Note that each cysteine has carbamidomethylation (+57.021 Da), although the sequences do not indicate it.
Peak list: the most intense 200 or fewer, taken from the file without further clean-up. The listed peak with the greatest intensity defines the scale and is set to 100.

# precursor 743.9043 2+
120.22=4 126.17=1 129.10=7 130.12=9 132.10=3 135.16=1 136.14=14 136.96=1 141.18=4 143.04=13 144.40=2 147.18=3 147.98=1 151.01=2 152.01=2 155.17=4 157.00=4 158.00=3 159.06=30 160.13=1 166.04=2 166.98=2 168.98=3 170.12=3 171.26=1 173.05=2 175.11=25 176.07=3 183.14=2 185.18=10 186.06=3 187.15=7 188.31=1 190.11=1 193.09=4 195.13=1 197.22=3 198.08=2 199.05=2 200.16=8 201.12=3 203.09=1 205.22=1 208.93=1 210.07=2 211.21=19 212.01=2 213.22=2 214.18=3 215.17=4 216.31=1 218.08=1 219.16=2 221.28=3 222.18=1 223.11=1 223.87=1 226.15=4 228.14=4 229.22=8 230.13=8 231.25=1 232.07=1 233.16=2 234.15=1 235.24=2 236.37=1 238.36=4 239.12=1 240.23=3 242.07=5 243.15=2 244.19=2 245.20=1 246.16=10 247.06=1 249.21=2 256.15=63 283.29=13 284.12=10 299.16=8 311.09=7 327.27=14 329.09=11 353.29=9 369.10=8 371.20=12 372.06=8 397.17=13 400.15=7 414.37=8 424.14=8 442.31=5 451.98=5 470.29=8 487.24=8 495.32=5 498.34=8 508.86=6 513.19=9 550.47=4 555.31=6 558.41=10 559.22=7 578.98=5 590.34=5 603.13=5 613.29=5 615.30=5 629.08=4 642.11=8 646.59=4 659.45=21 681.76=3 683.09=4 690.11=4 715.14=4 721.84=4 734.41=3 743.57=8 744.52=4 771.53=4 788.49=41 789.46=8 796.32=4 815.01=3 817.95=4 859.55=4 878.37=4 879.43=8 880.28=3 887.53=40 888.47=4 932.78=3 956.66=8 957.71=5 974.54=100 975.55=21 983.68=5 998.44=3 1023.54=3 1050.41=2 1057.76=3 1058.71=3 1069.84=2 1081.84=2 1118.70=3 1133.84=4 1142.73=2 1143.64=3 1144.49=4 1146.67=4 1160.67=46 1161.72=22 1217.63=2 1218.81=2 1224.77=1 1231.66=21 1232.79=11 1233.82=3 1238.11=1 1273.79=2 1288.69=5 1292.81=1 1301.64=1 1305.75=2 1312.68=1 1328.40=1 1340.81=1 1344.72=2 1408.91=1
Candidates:
- AALAWSVETAQLAR | confident
Modified residues: none
Monoisotopic mass: 1485.7940 Da
Precursor error: +0.0 ppm
Source protein: Ribose-5-phosphate isomerase B (MSMEI_4566, I7FQK1)
Taxon: Mycolicibacterium smegmatis
Identified fragments: 175.11: y1, 246.16: y2, 487.24: y4, 558.41: y5, 659.45: y6, 788.49: y7, 887.53: y8, 974.54: y9, 1160.67: y10, 1231.66: y11, 143.04: b2, 256.15: b3, 327.27: b4, 513.19: b5, 229.22: y2-17, 470.29: y4-17, 1143.64: y10-17, 495.32: b5-18, 299.16: a4, 159.06: imm W, 789.46: y7 13C, 888.47: y8 13C, 975.55: y9 13C, 1161.72: y10 13C, 1232.79: y11 13C

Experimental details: The sample was sourced from Mycolicibacterium smegmatis. Cells grown in 7H9 to OD600 0.8, lysed by lysozyme, bead-beating and sonication; proteins run briefly on SDS-PAGE, in-gel trypsin digestion; nanoLC on Orbitrap Fusion, HCD, label-free. Recorded for this sample: material: whole cells; medium: Middlebrook 7H9; time: mid-exponential phase (OD600 0.8); genotype: nagA deletion mutant. Proteolytic enzyme: trypsin. Instrument of acquisition: Orbitrap Fusion. Low-resolution MS/MS; allow 0.5 m/z on fragment masses.